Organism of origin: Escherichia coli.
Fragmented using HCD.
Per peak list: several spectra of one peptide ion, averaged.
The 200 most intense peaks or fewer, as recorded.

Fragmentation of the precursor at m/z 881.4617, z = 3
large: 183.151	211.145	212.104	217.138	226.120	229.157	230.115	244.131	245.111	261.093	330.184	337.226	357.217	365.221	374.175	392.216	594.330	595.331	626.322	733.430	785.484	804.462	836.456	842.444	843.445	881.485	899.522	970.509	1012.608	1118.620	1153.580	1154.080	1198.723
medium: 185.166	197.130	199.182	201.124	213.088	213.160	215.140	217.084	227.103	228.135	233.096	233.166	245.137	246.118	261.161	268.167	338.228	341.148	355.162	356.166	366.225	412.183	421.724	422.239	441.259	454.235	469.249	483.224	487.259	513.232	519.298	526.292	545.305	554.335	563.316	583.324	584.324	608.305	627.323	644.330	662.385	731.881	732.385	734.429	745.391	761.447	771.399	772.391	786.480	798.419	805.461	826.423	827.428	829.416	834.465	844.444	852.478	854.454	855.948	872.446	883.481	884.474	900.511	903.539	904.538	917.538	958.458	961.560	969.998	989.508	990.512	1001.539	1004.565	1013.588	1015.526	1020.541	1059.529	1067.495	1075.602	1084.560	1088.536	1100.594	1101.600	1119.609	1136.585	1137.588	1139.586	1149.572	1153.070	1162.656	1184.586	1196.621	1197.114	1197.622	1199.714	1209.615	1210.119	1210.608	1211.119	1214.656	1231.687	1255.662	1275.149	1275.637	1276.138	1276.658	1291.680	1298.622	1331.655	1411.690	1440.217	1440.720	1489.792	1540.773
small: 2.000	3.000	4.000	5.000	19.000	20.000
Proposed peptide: EMLIADGIDPNELLNSLAAVK[Carbamyl]SGTK (0.98)
Molecular formula: C113H192N30O40S
Monoisotopic mass: 2641.3633 Da
Share of listed intensity explained: 20%
Cleavages seen: 15 of 24
Protein match: DNA-binding protein H-NS (hns, P0ACF8)
Protein's organism: Escherichia coli
Assignments: y9-H2O at 899.52, y8 at 804.46, b3 at 374.18, b2 at 261.09, y7 at 733.43, y11 at 1118.62, y4 at 392.22, internal PNE at 341.15, y9 at 917.54, y5 at 563.32, y12 at 1231.69, y10 at 1004.57, b3-H2O at 356.17, b12 at 1298.62, b13 at 1411.69, y17^2+ at 900.51, y11-H2O at 1100.59, y11-H2O iso1 at 1101.60, b4-H2O at 469.25, y5-H2O at 545.31, y12-NH3 at 1214.66, internal PNEL at 454.24, y16-NH3^2+ at 834.47, y6 at 662.39, a2 at 233.10, b9 at 958.46, y11 iso1 at 1119.61, b4 at 487.26, y8 iso1 at 805.46, y7 iso1 at 734.43